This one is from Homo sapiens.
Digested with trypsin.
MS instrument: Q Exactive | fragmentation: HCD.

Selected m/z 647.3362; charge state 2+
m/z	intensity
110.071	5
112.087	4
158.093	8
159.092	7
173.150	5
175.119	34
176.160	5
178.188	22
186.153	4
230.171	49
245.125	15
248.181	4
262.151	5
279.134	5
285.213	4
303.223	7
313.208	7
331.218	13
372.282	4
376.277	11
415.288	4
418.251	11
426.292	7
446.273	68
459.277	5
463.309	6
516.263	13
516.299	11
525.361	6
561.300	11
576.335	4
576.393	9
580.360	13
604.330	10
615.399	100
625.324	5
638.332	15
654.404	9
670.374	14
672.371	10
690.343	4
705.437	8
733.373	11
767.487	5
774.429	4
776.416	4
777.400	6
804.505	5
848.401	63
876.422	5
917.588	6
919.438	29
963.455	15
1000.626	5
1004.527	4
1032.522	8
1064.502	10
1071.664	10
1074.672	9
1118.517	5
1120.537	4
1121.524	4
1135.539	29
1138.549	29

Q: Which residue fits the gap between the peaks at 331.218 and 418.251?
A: The peaks are 87.033 apart, matching serine (S) with residue mass 87.032.

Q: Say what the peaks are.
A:
- 175.12: y1 +R
- 262.15: y2 +S
- 446.27: y4 +AL
- 561.30: y5 +D
- 690.34: y6 +E
- 876.42: y7 +W
- 963.46: y8 +S
- 331.22: b1 +[TMT6plex]-T
- 418.25: b2 +S
- 604.33: b3 +W
- 733.37: b4 +E
- 848.40: b5 +D
- 919.44: b6 +A
- 1032.52: b7 +L
- 158.09: y1-NH3
- 245.13: y2-NH3
- 303.22: a1
- 576.34: a3
- 1004.53: a7
- 638.33: prec-H2O^2
- 112.09: imm(R-NH3)
- 159.09: imm(W)
- 230.17: tag ion

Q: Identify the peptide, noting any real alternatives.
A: [TMT6plex]-TSWEDALSR
Probability: 99%

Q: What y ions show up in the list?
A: y1, y2, y4, y5, y6, y7 and y8.